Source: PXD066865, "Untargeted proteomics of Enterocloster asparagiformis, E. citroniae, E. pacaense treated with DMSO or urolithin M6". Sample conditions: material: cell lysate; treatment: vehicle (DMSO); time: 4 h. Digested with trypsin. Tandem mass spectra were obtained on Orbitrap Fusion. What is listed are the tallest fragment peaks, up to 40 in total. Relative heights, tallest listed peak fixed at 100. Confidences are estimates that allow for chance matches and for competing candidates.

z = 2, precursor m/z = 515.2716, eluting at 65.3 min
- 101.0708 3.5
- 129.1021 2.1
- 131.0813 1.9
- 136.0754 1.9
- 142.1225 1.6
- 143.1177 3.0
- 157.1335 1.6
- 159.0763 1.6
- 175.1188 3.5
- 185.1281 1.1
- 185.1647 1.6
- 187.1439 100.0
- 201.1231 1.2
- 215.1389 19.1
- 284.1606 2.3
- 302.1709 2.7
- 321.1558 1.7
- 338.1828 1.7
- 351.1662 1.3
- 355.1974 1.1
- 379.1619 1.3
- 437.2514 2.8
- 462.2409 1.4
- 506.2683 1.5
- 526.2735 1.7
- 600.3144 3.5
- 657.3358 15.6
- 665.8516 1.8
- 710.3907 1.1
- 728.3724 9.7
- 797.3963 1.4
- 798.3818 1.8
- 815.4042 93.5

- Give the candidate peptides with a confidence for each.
  TISAGYVYR
Assignment confidence: very strong
Next best: none

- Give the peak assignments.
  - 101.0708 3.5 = n/a
- 129.1021 2.1 = n/a
- 131.0813 1.9 = internal SA-CO
- 136.0754 1.9 = imm(Y)
- 142.1225 1.6 = n/a
- 143.1177 3.0 = n/a
- 157.1335 1.6 = n/a
- 159.0763 1.6 = internal SA
- 175.1188 3.5 = y1
- 185.1281 1.1 = n/a
- 185.1647 1.6 = n/a
- 187.1439 100.0 = a2
- 201.1231 1.2 = internal IS
- 215.1389 19.1 = b2
- 284.1606 2.3 = b3-H2O
- 302.1709 2.7 = b3
- 321.1558 1.7 = y2-NH3
- 338.1828 1.7 = y2
- 351.1662 1.3 = n/a
- 355.1974 1.1 = b4-H2O
- 379.1619 1.3 = internal SAGY
- 437.2514 2.8 = y3
- 462.2409 1.4 = n/a
- 506.2683 1.5 = precursor-H2O++
- 526.2735 1.7 = n/a
- 600.3144 3.5 = y4
- 657.3358 15.6 = y5
- 665.8516 1.8 = n/a
- 710.3907 1.1 = n/a
- 728.3724 9.7 = y6
- 797.3963 1.4 = y7-H2O
- 798.3818 1.8 = y7-NH3
- 815.4042 93.5 = y7